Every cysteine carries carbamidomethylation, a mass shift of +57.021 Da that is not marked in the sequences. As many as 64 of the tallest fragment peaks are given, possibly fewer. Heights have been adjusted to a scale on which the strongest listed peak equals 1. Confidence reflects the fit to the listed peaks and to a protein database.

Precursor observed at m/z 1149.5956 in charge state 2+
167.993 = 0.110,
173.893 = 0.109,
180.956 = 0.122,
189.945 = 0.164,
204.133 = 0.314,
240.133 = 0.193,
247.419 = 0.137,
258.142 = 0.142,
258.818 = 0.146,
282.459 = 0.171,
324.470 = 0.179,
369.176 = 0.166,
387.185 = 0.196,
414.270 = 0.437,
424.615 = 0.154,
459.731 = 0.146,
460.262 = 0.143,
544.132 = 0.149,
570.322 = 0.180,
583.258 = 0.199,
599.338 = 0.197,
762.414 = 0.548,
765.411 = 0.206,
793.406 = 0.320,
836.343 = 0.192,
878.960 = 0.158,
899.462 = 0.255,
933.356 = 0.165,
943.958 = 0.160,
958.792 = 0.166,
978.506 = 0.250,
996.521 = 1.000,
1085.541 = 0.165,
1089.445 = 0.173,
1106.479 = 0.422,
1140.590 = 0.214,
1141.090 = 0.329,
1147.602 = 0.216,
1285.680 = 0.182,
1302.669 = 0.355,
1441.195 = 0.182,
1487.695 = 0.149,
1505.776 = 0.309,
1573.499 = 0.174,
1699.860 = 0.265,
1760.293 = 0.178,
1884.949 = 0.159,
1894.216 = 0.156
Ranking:
  EKELVGHGTLTHPHGFGSPIGK [0.90]
Mods: none | Cleavages seen: 9 of 21 | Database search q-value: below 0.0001 | From protein: Aromatic amino acid hydroxylase (Fjoh_1902, A5FIM7) | Location: 355-376 | Organism: Flavobacterium johnsoniae | Observed mass: 2297.177 Da | Stretches of unproven order: E1-K2, L4-V5, G6-H7, G8-H12, G15-S18, P19-I20, G21-K22
Ions assigned:
204.13  y2
240.13  b2-H2O
258.14  b2
369.18  b3-H2O
387.19  b3
414.27  y4
583.26  internal PHGFGS
599.34  b5
762.41  y8
793.41  b7
899.46  y9
978.51  y10-H2O
996.52  y10
1140.59  prec-H2O 2+
1141.09  prec-NH3 2+
1147.60  b11-H2O
1302.67  b12
1505.78  y15
1699.86  y17
1884.95  b18

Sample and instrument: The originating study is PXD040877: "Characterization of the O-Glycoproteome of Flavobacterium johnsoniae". Sample: Flavobacterium johnsoniae UW101. Conditions of this sample: strain: UW101; material: soluble fraction; extract: SDS-PAGE gel bands, trypsin digest. The proteins underwent trypsin digestion. The instrument in this experiment was Orbitrap Fusion Lumos.